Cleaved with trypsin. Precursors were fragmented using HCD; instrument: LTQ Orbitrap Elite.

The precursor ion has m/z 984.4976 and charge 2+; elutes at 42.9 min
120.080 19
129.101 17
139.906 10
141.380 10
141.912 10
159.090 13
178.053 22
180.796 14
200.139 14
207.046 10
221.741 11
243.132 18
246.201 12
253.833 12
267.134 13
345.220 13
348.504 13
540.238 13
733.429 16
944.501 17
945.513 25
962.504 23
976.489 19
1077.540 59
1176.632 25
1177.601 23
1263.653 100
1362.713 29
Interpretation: LEFSEVSVDQTTGSVTLR (90%)
Modified residues: none; Theoretical neutral mass: 1966.9848 Da; Precursor error: -2.1 ppm; Share of listed intensity explained: 53%; Order taken from the database: L1-E2, F3-E5, D9-T11, T12-R18
Peak labels: 1263.653 = y12; 1077.540 = y10; 1362.713 = y13; 1176.632 = y11; 945.513 = y9-NH3; 120.080 = imm. F; 243.132 = b2; 944.501 = y9-H2O; 733.429 = y7